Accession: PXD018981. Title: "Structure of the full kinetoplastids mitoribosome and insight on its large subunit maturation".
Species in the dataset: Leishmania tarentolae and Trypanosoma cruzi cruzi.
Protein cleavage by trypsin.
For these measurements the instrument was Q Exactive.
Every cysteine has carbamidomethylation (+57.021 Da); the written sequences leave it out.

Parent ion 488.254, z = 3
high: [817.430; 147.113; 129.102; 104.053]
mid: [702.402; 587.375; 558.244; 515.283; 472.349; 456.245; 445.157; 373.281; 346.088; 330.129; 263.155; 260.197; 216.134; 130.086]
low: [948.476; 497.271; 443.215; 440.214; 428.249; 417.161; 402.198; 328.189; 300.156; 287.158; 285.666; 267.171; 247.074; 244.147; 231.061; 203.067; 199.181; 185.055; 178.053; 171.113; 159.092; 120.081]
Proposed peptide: SKEGLMDDDVLLK
Est. probability: 0.99
Also possible: none
Mods: none | Chemical formula: C62H107N15O23S | Cleavages seen: 10 of 12 | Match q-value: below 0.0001 | Organism: Leishmania tarentolae | Measured neutral mass: 1461.740 Da | Order taken from the database: S1-K2, E3-G4
Assignments: M immonium 104.05, y(1)-H2O 129.10, y(1)-NH3 130.09, y(1) 147.11, internal GL 171.11, internal DD-CO 203.07, b(2) 216.13, internal DD 231.06, internal MD 247.07, y(2) 260.20, internal EGL 300.16, internal DVL 328.19, internal DDV 330.13, internal DDD 346.09, y(3) 373.28, b(4) 402.20, internal KEGL 428.25, internal DDVL 443.22, internal DDDV 445.16, y(4) 472.35, b(5)-H2O 497.27, b(5) 515.28, y(5) 587.38, y(6) 702.40, y(7) 817.43, y(8) 948.48